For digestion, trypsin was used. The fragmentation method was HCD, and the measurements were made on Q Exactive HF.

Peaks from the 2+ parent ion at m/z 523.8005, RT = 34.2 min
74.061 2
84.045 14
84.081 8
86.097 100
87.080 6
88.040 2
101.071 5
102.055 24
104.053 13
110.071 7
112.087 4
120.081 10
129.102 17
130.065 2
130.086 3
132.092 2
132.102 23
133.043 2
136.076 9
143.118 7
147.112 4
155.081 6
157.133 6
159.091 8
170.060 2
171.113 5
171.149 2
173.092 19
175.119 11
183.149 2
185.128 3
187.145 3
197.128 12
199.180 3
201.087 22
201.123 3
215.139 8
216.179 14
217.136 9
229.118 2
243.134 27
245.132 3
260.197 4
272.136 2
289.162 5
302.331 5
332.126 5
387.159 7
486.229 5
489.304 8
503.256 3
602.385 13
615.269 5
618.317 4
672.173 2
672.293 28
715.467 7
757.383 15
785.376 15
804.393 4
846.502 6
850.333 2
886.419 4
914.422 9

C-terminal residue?
Lysine, K.

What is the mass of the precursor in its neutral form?
Subtract 1.00728 from the m/z and multiply the result by 2: 1045.586 Da.

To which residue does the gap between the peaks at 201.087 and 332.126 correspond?
For a gap of 131.039, the match is methionine (M), with residue mass 131.040.

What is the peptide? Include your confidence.
AEMIITQLK - 0.99

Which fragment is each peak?
74.061 = imm(T); 84.045 = imm(E-H2O); 84.081 = imm(K-NH3); 86.097 = imm(L/I); 101.071 = imm(Q); 102.055 = imm(E); 104.053 = imm(M); 129.102 = y_1-H2O; 130.086 = y_1-NH3; 147.112 = y_1; 173.092 = a_2; 201.087 = b_2; 260.197 = y_2; 332.126 = b_3; 489.304 = y_4; 602.385 = y_5; 715.467 = y_6; 846.502 = y_7
Likely co-fragmented peptide: RDDVEGLEL, charge 2, m/z 523.26; its peaks: 132.102 = y_1; 272.136 = b_2; 387.159 = b_3; 486.229 = b_4; 615.269 = b_5; 672.293 = b_6; 785.376 = b_7; 914.422 = b_8